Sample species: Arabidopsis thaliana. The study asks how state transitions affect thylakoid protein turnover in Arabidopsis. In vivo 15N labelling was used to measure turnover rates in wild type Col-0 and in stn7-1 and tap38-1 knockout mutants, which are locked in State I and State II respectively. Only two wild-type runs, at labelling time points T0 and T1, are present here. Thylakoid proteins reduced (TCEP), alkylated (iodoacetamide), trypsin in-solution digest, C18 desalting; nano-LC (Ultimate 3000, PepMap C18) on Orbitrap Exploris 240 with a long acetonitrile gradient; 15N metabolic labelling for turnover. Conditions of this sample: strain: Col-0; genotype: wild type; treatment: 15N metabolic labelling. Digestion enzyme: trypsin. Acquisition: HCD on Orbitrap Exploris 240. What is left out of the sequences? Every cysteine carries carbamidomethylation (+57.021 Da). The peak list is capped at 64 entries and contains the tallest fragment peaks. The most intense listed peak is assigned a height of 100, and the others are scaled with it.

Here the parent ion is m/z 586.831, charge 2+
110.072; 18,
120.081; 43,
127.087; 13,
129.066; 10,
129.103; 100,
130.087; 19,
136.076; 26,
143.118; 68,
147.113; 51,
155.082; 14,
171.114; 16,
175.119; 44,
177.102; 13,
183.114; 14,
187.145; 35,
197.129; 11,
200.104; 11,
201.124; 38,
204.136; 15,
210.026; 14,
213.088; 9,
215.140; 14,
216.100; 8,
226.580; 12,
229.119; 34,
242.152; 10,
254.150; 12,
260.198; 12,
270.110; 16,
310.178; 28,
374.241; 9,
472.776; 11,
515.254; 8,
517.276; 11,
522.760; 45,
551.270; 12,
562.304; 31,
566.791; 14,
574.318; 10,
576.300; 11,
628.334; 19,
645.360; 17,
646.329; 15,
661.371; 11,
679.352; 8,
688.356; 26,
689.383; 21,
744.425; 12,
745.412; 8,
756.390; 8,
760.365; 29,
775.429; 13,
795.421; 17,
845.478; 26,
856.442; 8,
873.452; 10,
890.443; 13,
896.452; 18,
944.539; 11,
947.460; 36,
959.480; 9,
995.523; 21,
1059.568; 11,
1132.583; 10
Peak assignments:
129.103	y1-H2O
130.087	y1-NH3
147.113	y1
201.124	a2
204.136	y2
229.119	b2
310.178	b3-H2O
472.776	y9 2+
576.300	y5
689.383	y6
845.478	y8
944.539	y9
1059.568	y10
Putative peptide: IDVGVIDKEGK (very strong)
Explained intensity: 30%
Backbone bonds with an ion: 7 of 10
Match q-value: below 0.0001
Neutral mass: 1171.647 Da
Stretches of unproven order: G4-V5, D7-E9